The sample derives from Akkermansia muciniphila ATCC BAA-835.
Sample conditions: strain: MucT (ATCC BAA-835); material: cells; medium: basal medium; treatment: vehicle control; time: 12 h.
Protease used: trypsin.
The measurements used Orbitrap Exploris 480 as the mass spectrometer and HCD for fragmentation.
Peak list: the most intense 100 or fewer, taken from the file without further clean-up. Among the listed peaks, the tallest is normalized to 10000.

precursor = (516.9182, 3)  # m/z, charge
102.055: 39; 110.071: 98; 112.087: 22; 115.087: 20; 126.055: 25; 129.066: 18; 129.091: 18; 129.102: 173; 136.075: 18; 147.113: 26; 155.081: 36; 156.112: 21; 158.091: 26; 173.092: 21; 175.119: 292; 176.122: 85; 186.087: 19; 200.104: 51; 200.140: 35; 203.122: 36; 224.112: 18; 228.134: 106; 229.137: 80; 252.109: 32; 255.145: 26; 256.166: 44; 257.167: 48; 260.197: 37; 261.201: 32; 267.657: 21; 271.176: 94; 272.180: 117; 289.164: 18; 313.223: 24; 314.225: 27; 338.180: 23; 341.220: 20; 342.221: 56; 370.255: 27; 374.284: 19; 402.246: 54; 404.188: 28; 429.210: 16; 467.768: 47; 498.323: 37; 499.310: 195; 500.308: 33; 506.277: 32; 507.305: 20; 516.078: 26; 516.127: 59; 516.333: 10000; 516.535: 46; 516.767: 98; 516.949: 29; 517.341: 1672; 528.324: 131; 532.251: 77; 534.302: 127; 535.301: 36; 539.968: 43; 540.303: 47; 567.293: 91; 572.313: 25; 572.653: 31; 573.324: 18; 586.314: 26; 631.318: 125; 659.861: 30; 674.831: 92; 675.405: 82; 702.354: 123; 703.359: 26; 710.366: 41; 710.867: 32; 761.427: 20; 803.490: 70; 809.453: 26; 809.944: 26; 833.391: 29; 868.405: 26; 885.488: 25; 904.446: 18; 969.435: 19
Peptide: EASQARENEPVYR (confident, 99%)
Elemental formula: C64H101N21O24
Theoretical neutral mass: 1547.7328 Da
Share of listed intensity explained: 7%
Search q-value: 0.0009
Source protein: Multifunctional fusion protein (msrB, B2UQK3)
Taxon: Akkermansia muciniphila
Residues the ladder does not order: A5-E9, P10-V11
Marked peaks: 102.055 a1, 112.087 immonium R-NH3, 136.075 immonium Y, 158.091 y1-NH3, 173.092 a2, 175.119 y1, 176.122 y1+i, 267.657 y4^2, 338.180 y2, 534.302 y4, 535.301 y4+i, 567.293 y9^2, 631.318 y10^2, 674.831 y11^2, 710.366 y12^2, 710.867 y12^2+i, 868.405 b8-H2O